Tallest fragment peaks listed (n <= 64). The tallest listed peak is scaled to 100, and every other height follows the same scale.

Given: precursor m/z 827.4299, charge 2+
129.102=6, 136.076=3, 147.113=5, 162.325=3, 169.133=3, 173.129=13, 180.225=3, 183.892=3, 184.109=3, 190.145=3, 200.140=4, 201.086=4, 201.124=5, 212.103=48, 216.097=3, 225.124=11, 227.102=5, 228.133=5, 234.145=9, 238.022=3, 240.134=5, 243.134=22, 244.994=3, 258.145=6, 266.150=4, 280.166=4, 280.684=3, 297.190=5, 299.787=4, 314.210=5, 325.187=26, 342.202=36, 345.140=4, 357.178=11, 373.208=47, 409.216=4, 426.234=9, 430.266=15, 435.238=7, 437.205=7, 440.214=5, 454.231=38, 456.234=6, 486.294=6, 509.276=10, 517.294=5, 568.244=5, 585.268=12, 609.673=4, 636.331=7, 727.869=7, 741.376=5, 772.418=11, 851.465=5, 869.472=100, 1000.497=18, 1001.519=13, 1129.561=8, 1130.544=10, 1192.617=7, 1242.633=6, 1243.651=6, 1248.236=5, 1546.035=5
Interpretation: SIPNLEMPPASSPVSK [very high]
Error: +0.5 ppm | Neutral mass: 1652.845 Da | Stretches of unproven order: S1-I2, P3-N4, E6-M7, P9-S11, P13-V14
Annotation: 147.11 = y1; 234.15 = y2; 430.27 = y4; 517.29 = y5; 772.42 = y8; 869.47 = y9; 435.24 = y9^2; 1129.56 = y11; 1242.63 = y12; 201.12 = b2; 129.10 = y1-H2O; 851.47 = y9-H2O; 426.23 = y9-H2O^2; 280.17 = b3-H2O; 636.33 = b6-H2O; 173.13 = a2; 266.15 = int(PPA); 325.19 = int(IPN); 357.18 = int(NLE); 440.21 = int(PPASS); 454.23 = int(PNLE); 585.27 = int(PNLEM)

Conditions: Species sampled: Mus musculus. Experimental condition: strain: C57BL/6; material: testis extract; genotype: Mael knockout; time: 3 months of age; treatment: anti-ORF1p immunoprecipitation; rnase treatment: RNase A, T1 and I. Cleavage enzyme: trypsin. Fragmentation was carried out by HCD, with Q Exactive as the instrument.